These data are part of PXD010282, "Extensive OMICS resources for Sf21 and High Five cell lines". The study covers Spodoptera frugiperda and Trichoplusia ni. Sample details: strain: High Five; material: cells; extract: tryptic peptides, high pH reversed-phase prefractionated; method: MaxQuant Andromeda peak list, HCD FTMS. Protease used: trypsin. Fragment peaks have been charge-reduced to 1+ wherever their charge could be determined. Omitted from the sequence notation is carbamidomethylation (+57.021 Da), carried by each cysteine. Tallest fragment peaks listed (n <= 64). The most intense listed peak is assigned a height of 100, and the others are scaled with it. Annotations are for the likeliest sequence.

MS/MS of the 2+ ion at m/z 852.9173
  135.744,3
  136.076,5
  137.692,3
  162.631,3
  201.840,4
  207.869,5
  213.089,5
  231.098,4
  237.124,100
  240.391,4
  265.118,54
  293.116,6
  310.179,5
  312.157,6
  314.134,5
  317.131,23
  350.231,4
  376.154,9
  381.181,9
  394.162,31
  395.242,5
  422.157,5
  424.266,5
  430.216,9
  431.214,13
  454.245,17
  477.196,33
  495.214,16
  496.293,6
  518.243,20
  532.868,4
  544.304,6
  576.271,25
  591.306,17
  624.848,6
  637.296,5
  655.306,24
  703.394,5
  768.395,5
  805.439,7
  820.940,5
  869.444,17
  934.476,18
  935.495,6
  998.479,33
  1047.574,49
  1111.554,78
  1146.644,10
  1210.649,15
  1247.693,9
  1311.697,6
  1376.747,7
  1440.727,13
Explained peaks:
mz,ion
381.181,y3
518.243,y4
655.306,y5
768.395,y6
869.444,y7
998.479,y8
1111.554,y9
1210.649,y10
1311.697,y11
1440.727,y12
265.118,b2
394.162,b3
495.214,b4
454.245,y4-64
591.306,y5-64
637.296,y5-18
805.439,y7-64
934.476,y8-64
1247.693,y11-64
376.154,b3-18
477.196,b4-18
576.271,b5-18
237.124,a2
213.089,ET-18 internal
231.098,ET internal
293.116,YE internal
136.076,Y immonium
Candidate sequences: {"TYETVLETIHHM(ox)SK": "very strong"}
Modifications: oxidation on M12; Chemical formula: C74H117N19O25S; Calculated mass: 1703.8189 Da; Bonds covered: 10 of 13; Measured neutral mass: 1703.820 Da; Residues the ladder does not order: T1-Y2, M12-K14